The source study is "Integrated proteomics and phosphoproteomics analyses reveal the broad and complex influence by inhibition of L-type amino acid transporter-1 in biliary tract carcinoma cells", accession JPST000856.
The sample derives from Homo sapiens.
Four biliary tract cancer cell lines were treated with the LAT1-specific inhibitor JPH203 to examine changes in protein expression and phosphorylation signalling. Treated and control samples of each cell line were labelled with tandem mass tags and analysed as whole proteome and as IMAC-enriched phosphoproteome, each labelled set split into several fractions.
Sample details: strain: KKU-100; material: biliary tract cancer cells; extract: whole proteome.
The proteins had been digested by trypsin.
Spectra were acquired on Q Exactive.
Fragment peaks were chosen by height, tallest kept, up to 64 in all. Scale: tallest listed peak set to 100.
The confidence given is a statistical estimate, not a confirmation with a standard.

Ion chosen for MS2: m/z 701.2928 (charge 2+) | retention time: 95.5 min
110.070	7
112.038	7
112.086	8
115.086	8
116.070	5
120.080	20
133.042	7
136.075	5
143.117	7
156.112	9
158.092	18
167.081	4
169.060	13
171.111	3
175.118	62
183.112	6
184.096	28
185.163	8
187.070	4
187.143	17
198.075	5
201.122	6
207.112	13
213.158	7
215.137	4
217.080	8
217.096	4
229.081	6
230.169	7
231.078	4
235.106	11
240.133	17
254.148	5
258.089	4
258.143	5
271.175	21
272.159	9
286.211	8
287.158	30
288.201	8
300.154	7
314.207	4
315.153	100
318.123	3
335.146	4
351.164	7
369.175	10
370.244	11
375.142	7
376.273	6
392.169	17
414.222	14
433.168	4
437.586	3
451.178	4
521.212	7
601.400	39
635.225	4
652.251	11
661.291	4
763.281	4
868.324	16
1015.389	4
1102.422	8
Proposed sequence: [+42.0106]-SGLSFSEMEGC[+57.0215]R, 0.99
Molecular formula: C56H88N16O22S2 | Calculated mass: 1400.5701 Da | Precursor error: +0.7 ppm | Share of listed intensity explained: 37% | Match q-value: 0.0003 | From protein: Uncharacterized protein C3orf38 (C3orf38, Q5JPI3) | Location: 4-15 | Organism: Homo sapiens
Assigned peaks: 175.118 = y1, 335.146 = y2, 392.169 = y3, 521.212 = y4, 652.251 = y5, 868.324 = y7, 1015.389 = y8, 1102.422 = y9, 187.070 = b2, 300.154 = b3, 158.092 = y1-NH3, 318.123 = y2-NH3, 375.142 = y3-NH3, 635.225 = y5-NH3, 763.281 = y6-H2O, 169.060 = b2-H2O, 369.175 = b4-H2O, 272.159 = a3, 240.133 = GLS-H2O internal, 258.143 = GLS internal, 451.178 = SFSE internal, 112.086 = immonium R-NH3, 120.080 = immonium F, 133.042 = immonium C(cam)